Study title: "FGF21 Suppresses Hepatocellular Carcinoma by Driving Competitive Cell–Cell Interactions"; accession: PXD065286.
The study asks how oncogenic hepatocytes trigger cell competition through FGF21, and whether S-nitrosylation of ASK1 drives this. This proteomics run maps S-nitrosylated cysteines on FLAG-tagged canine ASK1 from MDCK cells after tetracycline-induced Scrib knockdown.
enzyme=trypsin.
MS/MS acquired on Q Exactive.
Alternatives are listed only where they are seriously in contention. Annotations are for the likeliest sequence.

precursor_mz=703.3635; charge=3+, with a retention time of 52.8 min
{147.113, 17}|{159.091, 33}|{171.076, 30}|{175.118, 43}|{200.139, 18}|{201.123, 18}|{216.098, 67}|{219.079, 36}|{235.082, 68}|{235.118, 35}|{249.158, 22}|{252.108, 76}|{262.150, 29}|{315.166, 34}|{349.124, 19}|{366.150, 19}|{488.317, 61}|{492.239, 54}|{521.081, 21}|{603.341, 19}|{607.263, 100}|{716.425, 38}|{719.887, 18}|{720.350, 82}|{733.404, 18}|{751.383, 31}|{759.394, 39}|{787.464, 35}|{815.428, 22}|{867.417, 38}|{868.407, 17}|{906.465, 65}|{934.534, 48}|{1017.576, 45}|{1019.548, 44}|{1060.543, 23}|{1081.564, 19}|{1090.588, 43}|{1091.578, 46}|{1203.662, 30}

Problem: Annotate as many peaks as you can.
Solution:
| m/z | ion |
|---|---|
| 252.108 | b2 |
| 235.082 | b2-NH3 |
| 488.317 | y4 |
| 934.534 | y8 |
| 175.118 | y1 |
| 716.425 | y6 |
| 787.464 | y7 |
| 159.091 | imm. W |
| 751.383 | y12++ |
| 815.428 | y13++ |
| 349.124 | b3-NH3 |
| 1081.564 | y9 |
| 603.341 | y5 |
| 366.150 | b3 |

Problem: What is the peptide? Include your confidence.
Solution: NHNIKPHWM(ox)FALDSIIR (99%)
Likely interfering peptide: IYKDM(ox)FLDSNFLDTESR, charge 3, m/z 704.00; its peaks: y2 262.150, y4 492.239, y5 607.263, y6 720.350, y7 867.417